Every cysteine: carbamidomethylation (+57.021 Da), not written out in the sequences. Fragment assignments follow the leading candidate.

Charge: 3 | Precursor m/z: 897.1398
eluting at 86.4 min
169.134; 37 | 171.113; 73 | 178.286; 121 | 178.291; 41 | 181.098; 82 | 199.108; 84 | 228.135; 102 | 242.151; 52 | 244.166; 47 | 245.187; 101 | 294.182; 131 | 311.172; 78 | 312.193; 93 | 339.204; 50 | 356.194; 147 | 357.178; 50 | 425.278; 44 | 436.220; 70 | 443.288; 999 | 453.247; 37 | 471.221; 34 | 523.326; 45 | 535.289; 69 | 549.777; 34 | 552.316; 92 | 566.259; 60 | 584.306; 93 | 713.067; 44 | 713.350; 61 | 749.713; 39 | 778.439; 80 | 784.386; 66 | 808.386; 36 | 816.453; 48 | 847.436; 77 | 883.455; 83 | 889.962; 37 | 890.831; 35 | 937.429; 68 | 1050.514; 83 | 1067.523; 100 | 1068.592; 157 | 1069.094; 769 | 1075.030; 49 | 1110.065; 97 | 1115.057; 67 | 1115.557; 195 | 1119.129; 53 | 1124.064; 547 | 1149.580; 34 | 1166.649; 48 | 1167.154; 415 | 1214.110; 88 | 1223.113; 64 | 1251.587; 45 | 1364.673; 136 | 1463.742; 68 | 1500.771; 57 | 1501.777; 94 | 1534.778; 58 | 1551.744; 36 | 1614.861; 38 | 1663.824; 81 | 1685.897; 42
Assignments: [(245.187, "y2"), (443.288, "y4"), (228.135, "b2"), (357.178, "b3"), (471.221, "b4"), (584.306, "b5"), (713.350, "b6"), (784.386, "b7"), (883.455, "b8"), (1067.523, "b19^2"), (1124.064, "b20^2"), (1223.113, "b22^2"), (425.278, "y4-H2O"), (552.316, "y10-H2O^2"), (1115.057, "b20-H2O^2"), (1115.557, "b20-NH3^2"), (1214.110, "b22-H2O^2"), (171.113, "internal-AV"), (181.098, "internal-PT-H2O"), (199.108, "internal-PT"), (294.182, "internal-IPT-H2O"), (312.193, "internal-IPT")]
Suggested sequence: VQENIEAVNTVLEEIDAHEIPTLL
How sure: fairly confident
From protein: GTPase HflX (hflX, P25519)
Protein positions: 291-314
Observed mass: 2688.398 Da
Residues the ladder does not order: V1-Q2, N9-E19, P21-T22

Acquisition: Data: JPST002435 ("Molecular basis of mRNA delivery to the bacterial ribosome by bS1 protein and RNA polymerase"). Sample source (organism): Escherichia coli. Sample conditions: fraction: peptide SEC fraction 6. Proteins were cut into peptides with trypsin. These are HCD spectra acquired on Orbitrap Fusion Lumos.